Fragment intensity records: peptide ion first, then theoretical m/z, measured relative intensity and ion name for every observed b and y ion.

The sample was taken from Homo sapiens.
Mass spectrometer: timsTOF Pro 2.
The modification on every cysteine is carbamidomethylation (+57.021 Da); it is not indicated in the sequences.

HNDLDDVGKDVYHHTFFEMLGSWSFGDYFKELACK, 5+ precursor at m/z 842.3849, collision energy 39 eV
BEGIN PEAKS
- 307.143:100.00% "y2"
- 378.181:36.67% "y3"
- 480.220:32.74% "b4"
- 491.265:47.17% "y4"
- 529.771:67.24% "y8 2+"
- 555.247:80.37% "b10 2+"
- 587.284:27.95% "y9 2+"
- 689.329:34.94% "y11 2+"
- 710.274:31.88% "b6"
- 732.845:37.11% "y12 2+"
- 748.402:27.95% "y6"
- 754.842:27.51% "b13 2+"
- 809.342:27.08% "b7"
- 825.885:32.32% "y13 2+"
- 869.401:40.19% "y14 2+"
- 873.895:49.34% "b15 2+"
- 895.471:26.20% "y7"
- 897.911:36.25% "y15 2+"
- 947.429:23.58% "b16 2+"
- 954.453:38.43% "y16 2+"
- 994.459:19.65% "b9"
- 1019.974:62.45% "y17 2+"
- 1058.534:11.79% "y8"
- 1084.495:62.01% "y18 2+"
- 1085.485:40.60% "b18 2+"
- 1151.005:25.32% "b19 2+"
- 1173.561:23.14% "y9"
- 1230.582:33.18% "y10"
- 1231.563:25.76% "y20 2+"
- 1282.087:36.67% "y21 2+"
- 1377.651:13.10% "y11"
- 1464.683:25.32% "y12"
- 1575.688:9.17% "b27 2+"
END PEAKS

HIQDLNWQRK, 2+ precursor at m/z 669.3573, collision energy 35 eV
BEGIN PEAKS
- 251.150:100.00% "b2"
- 607.320:51.42% "b5"
- 617.352:64.50% "y4"
- 721.363:64.50% "b6"
- 731.395:64.50% "y5"
- 844.479:65.43% "y6"
- 907.442:83.15% "b7"
- 959.506:76.61% "y7"
- 1087.564:41.11% "y8"
- 1200.648:53.27% "y9"
END PEAKS

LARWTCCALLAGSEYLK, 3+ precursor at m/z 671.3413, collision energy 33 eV
BEGIN PEAKS
- 341.230:43.43% "b3"
- 423.260:60.99% "y3"
- 474.713:67.97% "b7 2+"
- 510.231:53.96% "b8 2+"
- 527.309:3.95% "b4"
- 552.303:23.68% "y4"
- 566.773:60.55% "b9 2+"
- 623.315:37.28% "b10 2+"
- 628.357:30.71% "b5"
- 639.335:34.20% "y5"
- 696.356:53.96% "y6"
- 767.393:100.00% "y7"
- 788.387:40.80% "b6"
- 836.397:60.11% "y14 2+"
- 880.477:32.01% "y8"
- 914.448:55.71% "y15 2+"
- 948.418:17.98% "b7"
- 993.562:8.77% "y9"
- 1019.455:21.50% "b8"
- 1064.599:24.12% "y10"
- 1132.539:24.12% "b9"
END PEAKS

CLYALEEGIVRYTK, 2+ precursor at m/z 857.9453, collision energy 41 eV
BEGIN PEAKS
- 274.122:100.00% "b2"
- 508.222:72.17% "b4"
- 567.325:56.54% "y4"
- 621.307:36.52% "b5"
- 666.393:82.62% "y5"
- 750.349:83.50% "b6"
- 779.477:90.43% "y6"
- 836.499:33.03% "y7"
- 965.541:7.82% "y8"
- 1094.584:52.20% "y9"
- 1207.668:31.30% "y10"
- 1278.705:59.13% "y11"
- 1467.730:76.51% "b12"
END PEAKS